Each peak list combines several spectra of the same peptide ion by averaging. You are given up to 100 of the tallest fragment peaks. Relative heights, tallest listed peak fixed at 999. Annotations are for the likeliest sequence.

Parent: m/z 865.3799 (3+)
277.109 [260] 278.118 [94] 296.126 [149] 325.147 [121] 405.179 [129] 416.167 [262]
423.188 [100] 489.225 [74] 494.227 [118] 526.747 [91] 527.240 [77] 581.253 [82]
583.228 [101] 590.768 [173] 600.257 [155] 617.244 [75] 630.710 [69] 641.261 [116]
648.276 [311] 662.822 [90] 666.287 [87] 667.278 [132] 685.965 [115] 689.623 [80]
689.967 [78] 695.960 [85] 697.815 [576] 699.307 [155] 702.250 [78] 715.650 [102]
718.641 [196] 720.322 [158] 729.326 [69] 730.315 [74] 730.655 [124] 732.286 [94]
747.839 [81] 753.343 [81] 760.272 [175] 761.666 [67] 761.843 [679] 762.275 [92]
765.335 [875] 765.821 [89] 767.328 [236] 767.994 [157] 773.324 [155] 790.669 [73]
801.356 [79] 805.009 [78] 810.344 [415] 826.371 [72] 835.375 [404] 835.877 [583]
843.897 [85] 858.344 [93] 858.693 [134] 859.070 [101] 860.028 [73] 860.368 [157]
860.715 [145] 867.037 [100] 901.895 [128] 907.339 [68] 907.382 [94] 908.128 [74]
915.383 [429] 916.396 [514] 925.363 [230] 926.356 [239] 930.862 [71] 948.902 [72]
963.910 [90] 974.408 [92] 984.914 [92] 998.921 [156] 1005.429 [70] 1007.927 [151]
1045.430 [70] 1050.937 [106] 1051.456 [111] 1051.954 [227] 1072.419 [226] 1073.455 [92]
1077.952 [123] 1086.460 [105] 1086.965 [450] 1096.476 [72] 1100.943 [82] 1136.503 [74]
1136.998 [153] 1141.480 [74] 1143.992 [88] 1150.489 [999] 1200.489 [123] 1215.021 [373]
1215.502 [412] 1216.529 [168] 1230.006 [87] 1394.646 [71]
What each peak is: [(1150.489, "b21^2"), (765.335, "y7"), (761.843, "b14^2"), (835.877, "b15^2 isotope"), (697.815, "b13^2"), (915.383, "b16^2"), (835.375, "b15^2"), (1215.021, "b22^2"), (648.276, "b12^2"), (416.167, "internal SAQE"), (277.109, "y2-H2O"), (926.356, "y8 isotope"), (925.363, "y8"), (1072.419, "y9"), (590.768, "b11^2"), (998.921, "b18-NH3^2"), (600.257, "internal PSSAQE"), (405.179, "y3-H2O"), (1077.952, "b20-NH3^2"), (1200.489, "y10"), (494.227, "y4"), (1051.456, "b10"), (1050.937, "b19^2"), (1086.460, "b20^2"), (423.188, "y3"), (278.118, "y2-H2O isotope"), (963.910, "b17^2"), (581.253, "y5"), (753.343, "b14-NH3^2"), (1141.480, "b21-H2O^2"), (826.371, "b15-H2O^2"), (1394.646, "b13"), (907.339, "y8-H2O")]
Peptide: GIFHGHDSTVEDVQFC(+57.02)PSSAQEF
Match confidence: high
Modified residues: carbamidomethylation on C16 | Chemical formula: C113H160N30O39S | Calculated mass: 2593.1180 Da | Cleavages seen: 13 of 22 | Residues whose order the peaks leave open: G1-V10

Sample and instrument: Biological source: Zea mays. MS/MS fragmentation: CID.